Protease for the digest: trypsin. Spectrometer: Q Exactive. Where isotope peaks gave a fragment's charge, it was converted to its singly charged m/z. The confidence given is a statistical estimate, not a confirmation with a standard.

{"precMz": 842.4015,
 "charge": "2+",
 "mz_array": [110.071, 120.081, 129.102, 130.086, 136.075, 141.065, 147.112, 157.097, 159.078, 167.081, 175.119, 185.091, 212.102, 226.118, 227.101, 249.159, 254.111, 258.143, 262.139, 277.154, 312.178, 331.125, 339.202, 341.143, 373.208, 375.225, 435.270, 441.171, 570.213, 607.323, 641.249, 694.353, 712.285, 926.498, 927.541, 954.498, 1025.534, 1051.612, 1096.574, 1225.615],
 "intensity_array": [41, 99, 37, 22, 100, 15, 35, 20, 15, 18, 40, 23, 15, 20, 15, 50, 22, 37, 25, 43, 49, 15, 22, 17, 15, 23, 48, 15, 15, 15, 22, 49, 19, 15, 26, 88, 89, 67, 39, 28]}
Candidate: AGTGGDEAAIFSGDLFR
Posterior probability: 0.99
Modified residues: none; Matched intensity: 44%; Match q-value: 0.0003; Precursor neutral mass: 1682.788 Da
What each peak is: 120.081 [F immonium]; 175.119 [y1]; 212.102 [b3-H2O]; 331.125 [int TGGD]; 435.270 [y3]; 441.171 [b6-H2O]; 570.213 [b7-H2O]; 607.323 [y5]; 641.249 [b8-H2O]; 694.353 [y6]; 712.285 [b9-H2O]; 954.498 [y8]; 1025.534 [y9]; 1096.574 [y10]; 1225.615 [y11]